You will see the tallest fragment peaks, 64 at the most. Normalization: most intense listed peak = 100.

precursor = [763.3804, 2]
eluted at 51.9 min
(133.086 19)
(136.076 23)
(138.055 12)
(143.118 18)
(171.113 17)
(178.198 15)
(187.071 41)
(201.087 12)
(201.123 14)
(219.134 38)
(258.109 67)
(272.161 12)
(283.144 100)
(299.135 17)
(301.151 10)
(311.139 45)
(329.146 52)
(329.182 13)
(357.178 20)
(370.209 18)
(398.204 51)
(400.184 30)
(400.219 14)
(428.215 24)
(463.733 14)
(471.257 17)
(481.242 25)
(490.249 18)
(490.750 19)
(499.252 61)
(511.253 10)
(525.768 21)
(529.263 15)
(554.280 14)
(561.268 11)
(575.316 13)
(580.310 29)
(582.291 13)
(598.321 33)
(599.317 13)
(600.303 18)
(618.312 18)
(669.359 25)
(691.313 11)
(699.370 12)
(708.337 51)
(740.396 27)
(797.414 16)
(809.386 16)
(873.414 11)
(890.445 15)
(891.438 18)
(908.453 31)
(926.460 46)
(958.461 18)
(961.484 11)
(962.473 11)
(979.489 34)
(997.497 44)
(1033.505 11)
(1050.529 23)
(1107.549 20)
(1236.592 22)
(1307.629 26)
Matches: {"FYPSNVTVAAGEAVT": "confident"}
Chemical formula: C69H104N16O23; Error: +0.1 ppm; Explained intensity: 57%; Bonds covered: 9 of 14; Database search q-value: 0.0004; From protein: Plastocyanin (LOC112295042, A9RDX6)
Identified fragments: y_2 = 219.13 | y_7 = 618.31 | b_2 = 311.14 | b_6 = 708.34 | b_7 = 809.39 | b_8 = 908.45 | b_9 = 979.49 | b_10 = 1050.53 | b_11 = 1107.55 | b_12 = 1236.59 | b_13 = 1307.63 | y_2-H2O = 201.12 | y_3-H2O = 272.16 | y_6-H2O = 529.26 | y_7-H2O = 600.30 | y_8-H2O = 699.37 | b_6-NH3 = 691.31 | b_8-H2O = 890.45 | b_9-H2O = 961.48 | b_10-NH3 = 1033.51 | a_2 = 283.14 | internal-AGE = 258.11 | internal-PSN = 299.14 | internal-SNV = 301.15 | internal-AAGE = 329.15 | internal-GEAV = 357.18 | internal-PSNV = 398.20 | internal-PSNVT = 499.25 | internal-PSNVTV = 598.32 | immonium Y = 136.08

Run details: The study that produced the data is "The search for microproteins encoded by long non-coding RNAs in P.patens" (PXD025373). Sample from Physcomitrium patens. The peptides were measured without protease digestion. These are HCD spectra acquired on Q Exactive HF.